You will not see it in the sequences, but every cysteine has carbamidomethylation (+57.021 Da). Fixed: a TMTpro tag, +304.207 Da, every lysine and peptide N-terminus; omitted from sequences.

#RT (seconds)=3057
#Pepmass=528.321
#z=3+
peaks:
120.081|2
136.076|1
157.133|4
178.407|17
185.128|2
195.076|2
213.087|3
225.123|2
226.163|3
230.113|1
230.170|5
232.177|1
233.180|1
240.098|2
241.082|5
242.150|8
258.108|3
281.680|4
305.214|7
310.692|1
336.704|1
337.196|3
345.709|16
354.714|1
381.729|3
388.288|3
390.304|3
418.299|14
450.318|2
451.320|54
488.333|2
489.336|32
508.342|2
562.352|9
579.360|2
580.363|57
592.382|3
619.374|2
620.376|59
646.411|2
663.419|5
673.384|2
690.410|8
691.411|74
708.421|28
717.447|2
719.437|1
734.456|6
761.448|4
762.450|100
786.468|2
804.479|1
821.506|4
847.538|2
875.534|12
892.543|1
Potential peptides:
1) LAMAALQEK 99%
Modified residues: only the fixed ones
Elemental formula: C58[13C]14H125N13[15N]4O19S
Calculated mass: 1581.9409 Da
Matched intensity: 88%
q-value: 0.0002
Ions assigned:
AL-CO internal 157.133
AL internal 185.128
y1^2+ 226.163
QE-CO internal 230.113
QE-H2O internal 240.098
LQ internal 242.150
QE internal 258.108
y2-H2O^2+ 281.680
intact tag 305.214
y3-H2O^2+ 345.709
y3^2+ 354.714
a1 390.304
b1 418.299
y1 451.320
b2 489.336
y2-H2O 562.352
y2 580.363
a3 592.382
b3 620.376
a4 663.419
y3-H2O 690.410
b4 691.411
y3 708.421
a5 734.456
b5 762.450
y4-NH3 804.479
y4 821.506
a6 847.538
b6 875.534
y5 892.543

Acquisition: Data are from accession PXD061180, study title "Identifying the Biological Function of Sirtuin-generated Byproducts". Source species: Homo sapiens. Experimental condition: strain: HCT116; material: cell lysate; extract: soluble fraction after 48-58 °C heat gradient; multiplexed treatments: water control, O-acetyl-ADP-ribose, ADP-ribose, nicotinamide, NAD, AMP (1 mM each). Proteins were digested with trypsin. Fragmentation by HCD; spectra measured on Orbitrap Fusion Lumos.